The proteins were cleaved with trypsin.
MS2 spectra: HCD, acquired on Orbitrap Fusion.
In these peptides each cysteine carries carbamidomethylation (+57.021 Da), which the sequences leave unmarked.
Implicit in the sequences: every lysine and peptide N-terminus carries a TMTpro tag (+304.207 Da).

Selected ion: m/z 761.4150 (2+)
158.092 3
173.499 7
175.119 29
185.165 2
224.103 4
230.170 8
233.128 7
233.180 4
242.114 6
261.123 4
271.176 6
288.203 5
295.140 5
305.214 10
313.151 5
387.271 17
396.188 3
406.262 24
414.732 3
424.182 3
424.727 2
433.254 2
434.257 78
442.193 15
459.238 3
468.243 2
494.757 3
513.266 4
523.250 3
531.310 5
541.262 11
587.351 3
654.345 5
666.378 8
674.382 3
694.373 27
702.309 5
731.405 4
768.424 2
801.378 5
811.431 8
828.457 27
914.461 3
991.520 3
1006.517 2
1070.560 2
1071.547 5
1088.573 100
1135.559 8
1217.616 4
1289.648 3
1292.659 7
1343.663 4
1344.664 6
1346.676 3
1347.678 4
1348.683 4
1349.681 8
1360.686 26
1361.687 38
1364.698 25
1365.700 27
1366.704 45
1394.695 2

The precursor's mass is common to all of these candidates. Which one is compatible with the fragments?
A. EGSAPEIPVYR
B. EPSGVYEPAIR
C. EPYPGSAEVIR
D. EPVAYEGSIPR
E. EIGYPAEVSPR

C, which is EPYPGSAEVIR. The counts of b and y ions that match are 3 for A, 6 for B, 15 for C, 5 for D and 3 for E.

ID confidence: confident, 99%
Peak assignments:
ion	m/z
y1-NH3	158.092
y1	175.119
int PGS-H2O	224.103
int PY-CO	233.128
int PGS	242.114
int PY	261.123
y2-NH3	271.176
y2	288.203
cleaved tag	305.214
int PGSA	313.151
y3	387.271
a1	406.262
y8^2	414.732
b1	434.257
int PGSAE	442.193
b2	531.310
int PGSAEV	541.262
y5	587.351
a3	666.378
y6	674.382
b3	694.373
y7	731.405
y8-NH3	811.431
y8	828.457
y9	991.520
b7	1006.517
y10-H2O	1070.560
y10-NH3	1071.547
y10	1088.573
b8	1135.559